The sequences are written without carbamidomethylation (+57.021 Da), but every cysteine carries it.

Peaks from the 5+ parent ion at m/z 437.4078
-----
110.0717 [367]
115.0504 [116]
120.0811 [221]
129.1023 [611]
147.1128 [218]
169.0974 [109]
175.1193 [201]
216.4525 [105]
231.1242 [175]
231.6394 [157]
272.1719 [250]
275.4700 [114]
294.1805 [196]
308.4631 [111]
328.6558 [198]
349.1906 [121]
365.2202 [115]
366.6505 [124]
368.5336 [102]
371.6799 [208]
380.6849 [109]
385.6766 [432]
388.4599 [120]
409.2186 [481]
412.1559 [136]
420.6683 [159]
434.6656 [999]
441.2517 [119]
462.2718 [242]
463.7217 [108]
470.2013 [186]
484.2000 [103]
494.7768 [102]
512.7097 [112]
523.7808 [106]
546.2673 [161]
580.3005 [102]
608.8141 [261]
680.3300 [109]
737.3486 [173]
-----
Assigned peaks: {"y1+ +K": 147.1128, "y2+ +F": 294.1805, "y3+ +A": 365.2202, "y4+ +P": 462.2718, "y4++": 231.6394, "y9++": 494.7768, "y10+++ +G": 349.1906, "y12++ +GG": 580.3005, "y13++ +G": 608.8141, "b6++": 434.6656, "b7++ +V": 484.2000, "b8++ +G": 512.7097, "y1-H2O+": 129.1023, "b5-H3PO4++": 328.6558, "b6-H3PO4++": 385.6766, "b8-H3PO4++": 463.7217, "internal-GG": 115.0504, "internal-PA": 169.0974, "immonium H": 110.0717, "immonium F": 120.0811}
Putative peptide: RRNS[Phospho]CNVGGGGGGFKHPAFK
Probability correct: 99%
Mods: phosphorylation on S4
Calculated mass: 2182.0004 Da
Error: +1.0 ppm
Source protein: 7SK snRNA methylphosphate capping enzyme (MEPCE, Q7L2J0)
Location: 149-168

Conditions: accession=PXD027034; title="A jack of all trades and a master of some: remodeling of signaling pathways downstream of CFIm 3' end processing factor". Sample origin: Homo sapiens. Sample details: material: cultured cells (cell line). The measurements were made on Q Exactive HF.